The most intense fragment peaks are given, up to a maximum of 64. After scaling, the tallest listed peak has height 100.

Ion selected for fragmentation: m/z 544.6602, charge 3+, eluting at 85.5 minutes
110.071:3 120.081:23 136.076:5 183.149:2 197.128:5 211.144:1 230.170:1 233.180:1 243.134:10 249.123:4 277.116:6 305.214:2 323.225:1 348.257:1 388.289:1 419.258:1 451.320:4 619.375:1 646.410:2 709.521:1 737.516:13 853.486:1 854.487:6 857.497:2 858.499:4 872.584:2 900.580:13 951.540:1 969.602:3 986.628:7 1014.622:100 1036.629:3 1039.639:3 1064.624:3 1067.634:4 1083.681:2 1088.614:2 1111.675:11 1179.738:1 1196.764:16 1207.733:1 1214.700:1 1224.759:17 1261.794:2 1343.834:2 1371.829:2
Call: [TMTpro]-K[TMTpro]YNPLFEL
Posterior probability: 98%
Could also be: none found
Modified residues: a TMTpro tag on the N-terminus and a TMTpro tag on K1 | Chemical formula: C66[13C]14H124N12[15N]4O19 | Share of listed intensity explained: 81% | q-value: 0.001 | Protein's organism: Rattus norvegicus | Order taken from the database: E7-L8
Matched peaks:
  120.081 Imm-F
  136.076 Imm-Y
  183.149 int. PL-CO
  211.144 int. PL
  243.134 y2-H2O+
  249.123 int. FE-CO
  277.116 int. FE
  305.214 cleaved tag
  709.521 a1+
  737.516 b1+
  872.584 a2+
  900.580 b2+
  986.628 a3+
  1014.622 b3+
  1083.681 a4+
  1111.675 b4+
  1196.764 a5+
  1207.733 b5-NH3+
  1224.759 b5+
  1343.834 a6+
  1371.829 b6+

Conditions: The sample was obtained from Rattus norvegicus. The sample: material: hippocampus; time: aged (70 weeks old at start); tmt mix: ethanol gavage and water gavage rats; fraction: 15. Digestion of the proteins employed trypsin. Run on Q Exactive HF.